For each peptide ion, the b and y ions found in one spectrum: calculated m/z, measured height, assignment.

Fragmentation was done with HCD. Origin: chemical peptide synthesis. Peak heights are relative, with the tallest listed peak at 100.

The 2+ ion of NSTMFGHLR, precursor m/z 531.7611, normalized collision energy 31
175.12 16 y1
202.08 28 b2
288.20 10 y2
303.13 12 b3
315.18 8 y5^2
380.70 11 y6^2
425.26 9 y3
431.22 18 y7^2
434.17 3 b4
474.74 16 y8^2
482.28 54 y4
629.35 100 y5
760.39 78 y6
861.44 60 y7
888.40 2 b8
948.47 10 y8

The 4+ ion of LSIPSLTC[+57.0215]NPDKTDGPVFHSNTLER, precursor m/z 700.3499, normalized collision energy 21
201.12 6 b2
314.21 3 b3
411.26 1 b4
428.72 1 y7^2
498.29 1 b5
502.25 1 y8^2
534.27 1 y14^3
600.31 1 y10^2
604.97 1 y16^3
611.38 1 b6
628.82 5 y11^2
632.34 1 y5
642.98 1 y17^3
686.34 1 y12^2
719.37 1 y6
730.01 3 y19^3
736.86 1 y13^2
767.70 2 y20^3
771.88 1 b14^2
796.71 4 y21^3
800.39 1 b15^2
800.91 1 y14^2
829.06 100 y22^3
856.43 1 y7
866.76 4 y23^3
895.77 3 y24^3
906.95 1 y16^2
1003.50 1 y8
1094.51 1 y19^2
1243.09 1 y22^2

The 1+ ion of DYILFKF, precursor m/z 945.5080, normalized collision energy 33
166.09 1 y1
279.10 81 b2
294.18 31 y2
392.18 100 b3
441.25 12 y3
505.27 17 b4
554.33 6 y4
652.33 2 b5
667.42 2 y5
780.43 1 b6
830.48 1 y6

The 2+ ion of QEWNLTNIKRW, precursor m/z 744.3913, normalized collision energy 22
205.10 25 y1
258.11 30 b2
361.20 35 y2
444.19 36 b3
489.29 26 y3
558.23 6 b4
564.30 4 b9^2
602.38 14 y4
615.84 100 y9^2
642.35 76 b10^2
671.31 26 b5
680.36 15 y10^2
772.36 6 b6
817.47 63 y6
930.55 19 y7
999.49 13 b8
1127.58 10 b9
1230.67 33 y9

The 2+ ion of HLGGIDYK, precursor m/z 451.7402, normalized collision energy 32
147.11 51 y1
251.15 93 b2
308.17 6 b3
310.18 100 y2
365.19 7 b4
425.20 13 y3
478.28 5 b5
593.30 75 b6
595.31 6 y5
652.33 56 y6
756.37 7 b7
765.41 34 y7

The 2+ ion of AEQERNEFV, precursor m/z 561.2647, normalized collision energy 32
118.09 17 y1
201.09 29 b2
265.15 25 y2
329.15 11 b3
429.19 10 b7^2
461.22 2 y7^2
614.29 7 b5
664.34 12 y5
728.33 18 b6
793.38 27 y6
857.37 100 b7
921.44 54 y7
1004.44 25 b8
1050.49 3 y8

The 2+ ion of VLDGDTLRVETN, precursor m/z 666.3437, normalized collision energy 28
133.06 10 y1
213.16 36 b2
234.11 15 y2
328.19 2 b3
363.15 1 y3
385.21 1 b4
462.22 1 y4
502.75 1 y9^2
549.79 1 b10^2
560.27 7 y10^2
600.32 2 b11^2
601.28 1 b6
616.81 30 y11^2
618.32 7 y5
714.37 1 b7
731.40 5 y6
832.45 9 y7
870.47 3 b8
947.48 6 y8
969.54 2 b9
1004.50 8 y9
1098.58 7 b10
1119.53 100 y10
1199.63 3 b11
1232.61 5 y11

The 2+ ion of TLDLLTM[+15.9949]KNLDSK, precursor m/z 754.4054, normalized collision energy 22
147.11 11 y1
215.14 9 b2
234.14 100 y2
330.17 26 b3
349.17 16 y3
443.25 21 b4
462.26 7 y4
476.74 4 y8^2
556.33 11 b5
576.30 11 y5
589.83 40 y10^2
647.34 51 y11^2
657.38 4 b6
703.88 3 y12^2
704.39 13 y6
804.42 5 b7
851.43 9 y7
932.51 8 b8
952.48 42 y8
1065.56 20 y9
1159.64 9 b10
1178.64 3 y10
1274.67 67 b11
1293.67 10 y11
1361.70 8 b12

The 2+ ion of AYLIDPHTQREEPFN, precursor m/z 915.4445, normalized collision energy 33
133.06 5 y1
235.11 100 b2
280.13 12 y2
348.19 70 b3
377.18 24 y3
576.30 5 b5
579.27 21 y9^2
627.80 57 y10^2
685.31 5 y11^2
741.85 4 y12^2
791.37 6 y6
798.39 8 y13^2
911.46 4 b8
919.43 7 y7
1020.47 29 y8
1157.53 12 y9
1254.59 96 y10
1369.61 24 y11
1453.71 10 b12
1482.70 7 y12

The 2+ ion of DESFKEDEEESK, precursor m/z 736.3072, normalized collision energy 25
147.11 1 y1
234.14 2 y2
245.08 1 b2
332.11 1 b3
363.19 1 y3
479.18 1 b4
492.23 1 y4
497.22 1 y8^2
570.76 1 y9^2
607.27 1 b5
614.27 3 y10^2
621.27 1 y5
678.79 3 y11^2
736.30 100 y6
736.31 100 b6
851.34 1 b7
865.34 2 y7
980.38 1 b8
993.44 1 y8
1109.43 1 b9
1140.51 1 y9
1227.54 1 y10
1238.47 1 b10
1325.50 1 b11